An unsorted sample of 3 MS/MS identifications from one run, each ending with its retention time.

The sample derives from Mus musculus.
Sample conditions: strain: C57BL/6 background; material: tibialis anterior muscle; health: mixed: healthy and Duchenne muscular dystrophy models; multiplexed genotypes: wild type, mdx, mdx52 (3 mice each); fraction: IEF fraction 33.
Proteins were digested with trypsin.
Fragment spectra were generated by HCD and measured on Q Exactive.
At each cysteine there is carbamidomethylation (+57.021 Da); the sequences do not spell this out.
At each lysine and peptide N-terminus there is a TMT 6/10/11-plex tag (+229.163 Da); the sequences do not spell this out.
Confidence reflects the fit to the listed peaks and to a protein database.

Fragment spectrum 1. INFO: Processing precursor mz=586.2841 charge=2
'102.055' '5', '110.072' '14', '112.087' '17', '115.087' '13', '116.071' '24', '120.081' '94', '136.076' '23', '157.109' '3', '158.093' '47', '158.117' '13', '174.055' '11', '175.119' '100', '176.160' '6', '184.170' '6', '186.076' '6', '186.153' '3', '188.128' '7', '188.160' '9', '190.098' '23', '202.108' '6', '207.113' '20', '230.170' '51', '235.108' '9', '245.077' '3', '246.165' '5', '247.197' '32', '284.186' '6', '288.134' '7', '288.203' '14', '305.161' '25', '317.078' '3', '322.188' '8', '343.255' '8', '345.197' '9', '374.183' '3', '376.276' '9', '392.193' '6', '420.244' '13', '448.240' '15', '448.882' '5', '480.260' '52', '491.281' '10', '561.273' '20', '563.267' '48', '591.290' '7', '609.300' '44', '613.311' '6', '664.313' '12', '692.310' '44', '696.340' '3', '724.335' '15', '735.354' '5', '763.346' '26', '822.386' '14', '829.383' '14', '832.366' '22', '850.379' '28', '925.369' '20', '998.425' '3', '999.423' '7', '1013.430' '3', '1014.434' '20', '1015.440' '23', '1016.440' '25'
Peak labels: 175.12 -> y1, 322.19 -> y2, 480.26 -> y4, 609.30 -> y5, 448.24 -> b1, 563.27 -> b2, 692.31 -> b3, 763.35 -> b4, 850.38 -> b5, 157.11 -> y1-H2O, 158.09 -> y1-NH3, 305.16 -> y2-NH3, 392.19 -> y3-NH3, 591.29 -> y5-H2O, 832.37 -> b5-H2O, 420.24 -> a1, 664.31 -> a3, 735.35 -> a4, 822.39 -> a5, 207.11 -> int SF-CO, 235.11 -> int SF, 245.08 -> int DE, 102.06 -> imm E, 112.09 -> imm R-NH3, 120.08 -> imm F, 230.17 -> whole tag
Interpretation: W(diox)DEASFR (prob. 90%)
Retention time: 35.1 min

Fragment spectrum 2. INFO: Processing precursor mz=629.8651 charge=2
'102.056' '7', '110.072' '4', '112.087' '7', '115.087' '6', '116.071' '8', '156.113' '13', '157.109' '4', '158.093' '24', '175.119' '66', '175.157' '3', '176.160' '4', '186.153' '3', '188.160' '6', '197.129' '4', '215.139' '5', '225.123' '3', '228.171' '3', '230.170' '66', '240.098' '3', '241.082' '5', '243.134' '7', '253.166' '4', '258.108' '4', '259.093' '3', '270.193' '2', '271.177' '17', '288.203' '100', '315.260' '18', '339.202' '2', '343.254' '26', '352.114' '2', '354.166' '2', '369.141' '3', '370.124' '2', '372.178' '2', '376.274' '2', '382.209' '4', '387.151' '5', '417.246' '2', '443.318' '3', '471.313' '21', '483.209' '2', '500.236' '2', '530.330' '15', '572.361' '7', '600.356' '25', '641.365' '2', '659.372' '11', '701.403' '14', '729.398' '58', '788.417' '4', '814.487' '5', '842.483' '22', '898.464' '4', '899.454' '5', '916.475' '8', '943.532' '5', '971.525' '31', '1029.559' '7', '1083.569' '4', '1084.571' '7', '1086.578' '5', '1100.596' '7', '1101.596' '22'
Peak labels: 175.12 -> y1, 288.20 -> y2, 417.25 -> y3, 530.33 -> y4, 659.37 -> y5, 788.42 -> y6, 916.48 -> y7, 343.25 -> b1, 471.31 -> b2, 600.36 -> b3, 729.40 -> b4, 842.48 -> b5, 971.53 -> b6, 157.11 -> y1-H2O, 158.09 -> y1-NH3, 270.19 -> y2-H2O, 271.18 -> y2-NH3, 641.37 -> y5-H2O, 898.46 -> y7-H2O, 899.45 -> y7-NH3, 315.26 -> a1, 443.32 -> a2, 572.36 -> a3, 701.40 -> a4, 814.49 -> a5, 943.53 -> a6, 215.14 -> int EI-CO, 225.12 -> int EI-H2O, 240.10 -> int QE-H2O, 241.08 -> int EE-H2O, 243.13 -> int EI, 258.11 -> int QE, 259.09 -> int EE, 354.17 -> int EEI-H2O, 369.14 -> int QEE-H2O, 372.18 -> int EEI, 387.15 -> int QEE, 500.24 -> int QEEI, 102.06 -> imm E, 112.09 -> imm R-NH3, 230.17 -> whole tag
Interpretation: LQEEIQ(deam)LR (prob. 99%)
Retention time: 42.5 min

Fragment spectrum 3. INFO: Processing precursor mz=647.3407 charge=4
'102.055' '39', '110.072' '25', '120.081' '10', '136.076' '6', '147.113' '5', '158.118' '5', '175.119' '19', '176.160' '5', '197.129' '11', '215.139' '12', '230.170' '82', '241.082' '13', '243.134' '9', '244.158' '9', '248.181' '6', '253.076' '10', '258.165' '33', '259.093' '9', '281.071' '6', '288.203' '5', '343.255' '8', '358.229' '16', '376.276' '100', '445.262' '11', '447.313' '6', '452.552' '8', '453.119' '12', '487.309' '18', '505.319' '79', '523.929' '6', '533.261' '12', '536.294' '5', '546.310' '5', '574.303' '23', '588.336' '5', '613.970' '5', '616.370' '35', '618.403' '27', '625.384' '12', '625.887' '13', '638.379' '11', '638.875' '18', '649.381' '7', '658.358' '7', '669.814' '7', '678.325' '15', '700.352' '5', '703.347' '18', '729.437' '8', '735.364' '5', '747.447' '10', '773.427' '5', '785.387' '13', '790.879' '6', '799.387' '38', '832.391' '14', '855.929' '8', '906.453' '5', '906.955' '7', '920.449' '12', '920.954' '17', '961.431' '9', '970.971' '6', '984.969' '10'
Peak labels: 376.28 -> y1, 505.32 -> y2, 618.40 -> y3, 747.45 -> y4, 358.23 -> b1, 445.26 -> b2, 574.30 -> b3, 703.35 -> b4, 832.39 -> b5, 961.43 -> b6, 678.33 -> b9++, 452.55 -> b9+++, 799.39 -> b11++, 533.26 -> b11+++, 855.93 -> b12++, 920.45 -> b13++, 613.97 -> b13+++, 984.97 -> b14++, 487.31 -> y2-H2O, 244.16 -> y2-H2O++, 729.44 -> y4-H2O, 669.81 -> b9-NH3++, 790.88 -> b11-NH3++, 546.31 -> a3, 215.14 -> int LE-CO, 241.08 -> int Q(deam)E-H2O, 243.13 -> int LE, 259.09 -> int Q(deam)E, 536.29 -> int HRLE, 102.06 -> imm E, 110.07 -> imm H, 230.17 -> whole tag, 920.95 -> b13++ 13C
Interpretation: QSQ(deam)EEETHRLEIEELEK (prob. 99%)
Retention time: 36.1 min